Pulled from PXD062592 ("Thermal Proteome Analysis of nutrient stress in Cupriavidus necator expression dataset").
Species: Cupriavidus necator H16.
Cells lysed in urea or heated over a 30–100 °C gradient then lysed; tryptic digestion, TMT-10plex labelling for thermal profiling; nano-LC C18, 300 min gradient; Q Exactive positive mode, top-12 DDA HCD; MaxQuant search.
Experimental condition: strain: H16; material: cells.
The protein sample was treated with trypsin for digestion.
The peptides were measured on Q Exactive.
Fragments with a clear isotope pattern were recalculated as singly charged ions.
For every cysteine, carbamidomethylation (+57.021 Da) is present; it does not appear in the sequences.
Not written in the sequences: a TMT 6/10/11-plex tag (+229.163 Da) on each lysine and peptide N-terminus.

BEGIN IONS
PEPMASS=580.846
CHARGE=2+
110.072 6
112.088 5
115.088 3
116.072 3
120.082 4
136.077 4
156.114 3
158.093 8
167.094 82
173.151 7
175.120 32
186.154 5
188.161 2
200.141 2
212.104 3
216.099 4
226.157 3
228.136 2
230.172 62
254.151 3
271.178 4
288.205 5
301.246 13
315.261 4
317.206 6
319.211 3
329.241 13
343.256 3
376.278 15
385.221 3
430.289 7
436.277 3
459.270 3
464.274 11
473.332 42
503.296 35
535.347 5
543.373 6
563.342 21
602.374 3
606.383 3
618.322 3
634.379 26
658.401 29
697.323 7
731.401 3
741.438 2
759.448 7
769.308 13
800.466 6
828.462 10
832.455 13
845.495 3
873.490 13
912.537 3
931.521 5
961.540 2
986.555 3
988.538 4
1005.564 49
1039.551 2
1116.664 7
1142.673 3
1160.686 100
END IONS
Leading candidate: VTLDTNLR
Posterior probability: 99%
PTMs: only the fixed ones; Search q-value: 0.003; Protein match: 2-Keto-3-deoxygluconate kinase (kdgK, Q0K1X2); Measured neutral mass: 1159.677 Da; Residues whose order the peaks leave open: none
Fragment assignments:
  112.088 imm R-NH3
  158.093 y1-NH3+
  175.120 y1+
  230.172 cleaved tag
  271.178 y2-NH3+
  288.205 y2+
  301.246 a1+
  329.241 b1+
  385.221 y3-NH3+
  430.289 b2+
  503.296 y4+
  543.373 b3+
  618.322 y5+
  658.401 b4+
  731.401 y6+
  741.438 b5-H2O+
  759.448 b5+
  832.455 y7+
  845.495 a6+
  873.490 b6+
  1160.686 prec+